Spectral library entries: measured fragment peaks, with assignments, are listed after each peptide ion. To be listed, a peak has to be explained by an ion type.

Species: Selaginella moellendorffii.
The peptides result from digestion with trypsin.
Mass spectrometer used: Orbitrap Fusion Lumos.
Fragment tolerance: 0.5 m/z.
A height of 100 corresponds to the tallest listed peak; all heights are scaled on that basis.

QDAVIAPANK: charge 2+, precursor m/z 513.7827
315.2|2.2 = b3+
397.2|7.1 = b4-NH3+
414.3|4.4 = b4+
429.3|9.3 = y4+
430.4|3.6 = y4+ isotope
500.4|21.3 = y5+
501.5|8.1 = y5+ isotope
505.0|100.0 = precursor-H2O++
581.4|3.9 = b6-NH3+
598.4|2.7 = b6+
613.5|15.6 = y6+
614.5|5.3 = y6+ isotope
712.6|4.2 = y7+
783.6|4.1 = y8+
Reliability: very high, 99%

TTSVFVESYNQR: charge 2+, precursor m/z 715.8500
580.4|38.5 = y4+
607.5|17.1 = a6+
650.5|24.1 = y5-NH3+
667.5|93.2 = y5+
706.8|100.0 = precursor-H2O++
796.5|91.2 = y6+
895.6|58.2 = y7+
896.7|15.9 = y7+ isotope
1042.8|45.6 = y8+
1043.9|25.5 = y8+ isotope
1228.9|21.5 = y10+
Reliability: very high, 99%